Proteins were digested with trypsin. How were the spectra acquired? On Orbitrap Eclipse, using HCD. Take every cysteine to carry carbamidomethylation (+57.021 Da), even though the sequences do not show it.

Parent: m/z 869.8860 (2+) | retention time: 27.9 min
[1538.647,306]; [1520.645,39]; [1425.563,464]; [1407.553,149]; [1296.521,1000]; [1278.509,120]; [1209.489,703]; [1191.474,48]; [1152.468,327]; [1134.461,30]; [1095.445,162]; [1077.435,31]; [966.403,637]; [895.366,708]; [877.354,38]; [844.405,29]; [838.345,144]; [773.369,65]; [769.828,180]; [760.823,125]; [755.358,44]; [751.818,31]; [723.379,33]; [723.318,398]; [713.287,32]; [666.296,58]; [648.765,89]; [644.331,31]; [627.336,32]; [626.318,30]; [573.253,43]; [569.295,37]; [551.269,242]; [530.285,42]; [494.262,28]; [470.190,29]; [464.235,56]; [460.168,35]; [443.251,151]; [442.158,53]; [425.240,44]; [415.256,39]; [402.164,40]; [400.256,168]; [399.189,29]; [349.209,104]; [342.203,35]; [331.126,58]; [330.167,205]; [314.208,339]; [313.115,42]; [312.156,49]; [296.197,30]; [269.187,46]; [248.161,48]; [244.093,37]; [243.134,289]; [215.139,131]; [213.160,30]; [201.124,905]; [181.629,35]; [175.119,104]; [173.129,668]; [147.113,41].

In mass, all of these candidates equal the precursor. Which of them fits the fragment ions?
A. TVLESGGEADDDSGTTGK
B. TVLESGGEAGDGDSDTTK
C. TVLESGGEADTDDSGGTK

B. Looking at matched b and y ions, we get 19 for A, 26 for B and 20 for C.

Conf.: 99%
Explained peaks:
1296.521 y14
201.124 b2
895.366 y9
1209.489 y13
173.129 a2
966.403 y10
1425.563 y15
723.318 y7
314.208 b3
1152.468 y12
1538.647 y16
243.134 internal LE
551.269 y5
330.167 internal LES
769.828 y16^2
1095.445 y11
443.251 b4
1407.553 y15-H2O
838.345 y8
215.139 internal LE-CO
760.823 y16-H2O^2
1278.509 y14-H2O
349.209 y3
648.765 y14^2
773.369 b8
666.296 y6
331.126 internal ESGG
464.235 y4
312.156 internal LES-H2O
1191.474 y13-H2O
248.161 y2
755.358 b8-H2O
425.240 b4-H2O
530.285 b5
147.113 y1
1520.645 y16-H2O
415.256 a4
877.354 y9-H2O
569.295 b6-H2O
244.093 internal GGE
342.203 internal VLE
713.287 y15^2
1077.435 y11-H2O
644.331 b7
626.318 b7-H2O
296.197 b3-H2O
213.160 internal VL
1134.461 y12-H2O
844.405 b9